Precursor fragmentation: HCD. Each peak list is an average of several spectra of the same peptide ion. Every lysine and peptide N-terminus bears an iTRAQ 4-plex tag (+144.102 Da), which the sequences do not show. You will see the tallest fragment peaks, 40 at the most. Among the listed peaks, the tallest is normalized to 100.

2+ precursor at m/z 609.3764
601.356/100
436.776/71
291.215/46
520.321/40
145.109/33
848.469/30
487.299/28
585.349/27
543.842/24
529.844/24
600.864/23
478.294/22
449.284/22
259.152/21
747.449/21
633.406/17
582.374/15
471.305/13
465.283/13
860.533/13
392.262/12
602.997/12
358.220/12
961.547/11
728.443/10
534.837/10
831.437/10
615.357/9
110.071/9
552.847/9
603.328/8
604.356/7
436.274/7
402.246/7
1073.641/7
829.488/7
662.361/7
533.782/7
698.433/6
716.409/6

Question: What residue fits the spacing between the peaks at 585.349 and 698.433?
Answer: Difference 113.084, in line with leucine or isoleucine (L/I) (residue mass 113.084).

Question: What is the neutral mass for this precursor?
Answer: By the relation M = (m/z − 1.00728) × 2, M is 1216.738 Da.

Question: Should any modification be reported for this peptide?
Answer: No reportable modification.

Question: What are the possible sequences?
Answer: NVINIAGTK
P(correct): 99%

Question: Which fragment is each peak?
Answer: y1 (291.215) | y2 (392.262) | y3 (449.284) | y4 (520.321) | y5 (633.406) | y6 (747.449) | y7 (860.533) | b1 (259.152) | b2 (358.220) | b3 (471.305) | b4 (585.349) | b5 (698.433) | precursor-NH3++ (600.864) | whole tag (145.109)

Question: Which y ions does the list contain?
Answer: y1, y2, y3, y4, y5, y6 and y7.

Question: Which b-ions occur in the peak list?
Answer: b1, b2, b3, b4 and b5.

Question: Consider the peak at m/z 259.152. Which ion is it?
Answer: For m/z 259.152, the assignment is b1: the first residue (N), charge 1+.